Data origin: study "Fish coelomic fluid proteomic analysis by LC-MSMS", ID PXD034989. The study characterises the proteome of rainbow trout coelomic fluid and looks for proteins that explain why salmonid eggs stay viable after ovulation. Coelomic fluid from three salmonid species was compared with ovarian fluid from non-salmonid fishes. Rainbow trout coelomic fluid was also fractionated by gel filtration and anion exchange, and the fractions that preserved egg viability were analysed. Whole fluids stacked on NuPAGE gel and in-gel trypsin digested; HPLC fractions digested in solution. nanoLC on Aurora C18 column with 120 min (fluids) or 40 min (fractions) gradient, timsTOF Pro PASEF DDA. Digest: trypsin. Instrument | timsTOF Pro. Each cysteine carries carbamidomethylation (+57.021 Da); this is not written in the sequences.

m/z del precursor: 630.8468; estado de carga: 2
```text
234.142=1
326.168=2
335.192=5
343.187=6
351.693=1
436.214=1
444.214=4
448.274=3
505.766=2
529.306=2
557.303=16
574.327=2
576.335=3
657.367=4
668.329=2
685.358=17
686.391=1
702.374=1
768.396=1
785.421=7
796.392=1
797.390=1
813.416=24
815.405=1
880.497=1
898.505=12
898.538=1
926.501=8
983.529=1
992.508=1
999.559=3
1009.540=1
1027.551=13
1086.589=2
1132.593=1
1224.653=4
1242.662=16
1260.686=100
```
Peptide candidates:
- RAESLQQITSK (near certain)
Formula: C52H93N17O19
Calculated monoisotopic mass: 1259.6834 Da
Backbone bonds with an ion: 6 of 10
Measured neutral mass: 1259.679 Da
Fragment matches:
```text
234.142=1 "y2+"
326.168=2 "n/a"
335.192=5 "y3+"
343.187=6 "b6++"
351.693=1 "n/a"
436.214=1 "n/a"
444.214=4 "b4+"
448.274=3 "y4+"
505.766=2 "b9-NH3++"
529.306=2 "a5+"
557.303=16 "b5+"
574.327=2 "n/a"
576.335=3 "y5+"
657.367=4 "a6+"
668.329=2 "b6-NH3+"
685.358=17 "b6+"
686.391=1 "y6-H2O+"
702.374=1 "n/a"
768.396=1 "n/a"
785.421=7 "a7+"
796.392=1 "b7-NH3+"
797.390=1 "n/a"
813.416=24 "b7+"
815.405=1 "n/a"
880.497=1 "n/a"
898.505=12 "a8+"
898.538=1 "n/a"
926.501=8 "b8+"
983.529=1 "n/a"
992.508=1 "n/a"
999.559=3 "a9+"
1009.540=1 "b9-H2O+"
1027.551=13 "b9+"
1086.589=2 "y10-H2O+"
1132.593=1 "n/a"
1224.653=4 "n/a"
1242.662=16 "n/a"
1260.686=100 "p+"
```